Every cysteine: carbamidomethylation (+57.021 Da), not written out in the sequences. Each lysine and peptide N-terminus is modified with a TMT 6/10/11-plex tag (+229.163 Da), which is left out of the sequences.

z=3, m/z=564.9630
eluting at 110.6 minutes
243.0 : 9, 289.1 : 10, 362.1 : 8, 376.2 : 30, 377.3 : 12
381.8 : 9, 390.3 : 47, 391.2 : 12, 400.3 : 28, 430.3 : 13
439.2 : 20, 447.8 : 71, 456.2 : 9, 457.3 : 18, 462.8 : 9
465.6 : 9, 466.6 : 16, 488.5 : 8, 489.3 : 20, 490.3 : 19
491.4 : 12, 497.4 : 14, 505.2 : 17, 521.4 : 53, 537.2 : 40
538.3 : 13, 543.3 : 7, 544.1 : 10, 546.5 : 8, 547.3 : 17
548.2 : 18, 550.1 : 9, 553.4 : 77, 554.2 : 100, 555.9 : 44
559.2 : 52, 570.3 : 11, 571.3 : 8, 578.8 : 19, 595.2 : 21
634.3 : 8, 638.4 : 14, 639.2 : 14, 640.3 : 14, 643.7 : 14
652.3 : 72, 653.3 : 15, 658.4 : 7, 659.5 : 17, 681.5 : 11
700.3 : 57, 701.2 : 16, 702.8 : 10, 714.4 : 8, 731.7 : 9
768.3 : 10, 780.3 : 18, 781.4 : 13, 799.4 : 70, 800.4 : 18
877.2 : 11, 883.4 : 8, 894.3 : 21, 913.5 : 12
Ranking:
* LIDEVNQDFTNR: 0.99
Modifications: only the fixed ones | Theoretical neutral mass: 1691.8682 Da | Precursor error: -0.6 ppm | Matched intensity: 54% | Protein match: Fibrinogen alpha chain (FGA, P02671) | Protein positions: 73-84 | Peptide ends: one end was not made by the enzyme | Order taken from the database: L1-I2, D3-E4, N11-R12
Peak assignments:
243.0 : 9 <unassigned>, 289.1 : 10 <y2+>, 362.1 : 8 <unassigned>, 376.2 : 30 <unassigned>, 377.3 : 12 <unassigned>
381.8 : 9 <unassigned>, 390.3 : 47 <y3+>, 391.2 : 12 <y3+ M+1>, 400.3 : 28 <unassigned>, 430.3 : 13 <unassigned>
439.2 : 20 <unassigned>, 447.8 : 71 <y7++>, 456.2 : 9 <b2+>, 457.3 : 18 <b6++>, 462.8 : 9 <unassigned>
465.6 : 9 <unassigned>, 466.6 : 16 <unassigned>, 488.5 : 8 <unassigned>, 489.3 : 20 <unassigned>, 490.3 : 19 <unassigned>
491.4 : 12 <unassigned>, 497.4 : 14 <y8++>, 505.2 : 17 <unassigned>, 521.4 : 53 <b7++>, 537.2 : 40 <y4+>
538.3 : 13 <y4+ M+1>, 543.3 : 7 <a3+>, 544.1 : 10 <unassigned>, 546.5 : 8 <unassigned>, 547.3 : 17 <unassigned>
548.2 : 18 <unassigned>, 550.1 : 9 <unassigned>, 553.4 : 77 <b3-H2O+>, 554.2 : 100 <unassigned>, 555.9 : 44 <unassigned>
559.2 : 52 <precursor-H2O+++>, 570.3 : 11 <unassigned>, 571.3 : 8 <unassigned>, 578.8 : 19 <b8++>, 595.2 : 21 <unassigned>
634.3 : 8 <y5-H2O+>, 638.4 : 14 <unassigned>, 639.2 : 14 <unassigned>, 640.3 : 14 <unassigned>, 643.7 : 14 <unassigned>
652.3 : 72 <y5+>, 653.3 : 15 <y5+ M+1>, 658.4 : 7 <unassigned>, 659.5 : 17 <unassigned>, 681.5 : 11 <unassigned>
700.3 : 57 <b4+>, 701.2 : 16 <b4+ M+1>, 702.8 : 10 <b10++>, 714.4 : 8 <unassigned>, 731.7 : 9 <unassigned>
768.3 : 10 <unassigned>, 780.3 : 18 <y6+>, 781.4 : 13 <unassigned>, 799.4 : 70 <b5+>, 800.4 : 18 <b5+ M+1>
877.2 : 11 <unassigned>, 883.4 : 8 <unassigned>, 894.3 : 21 <y7+>, 913.5 : 12 <b6+>

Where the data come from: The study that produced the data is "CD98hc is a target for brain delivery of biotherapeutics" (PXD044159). The sample derives from Homo sapiens. Protease for the digest: trypsin. Instrument: Orbitrap Fusion, CID. Fragments were measured at unit resolution, so match them within 0.5 m/z.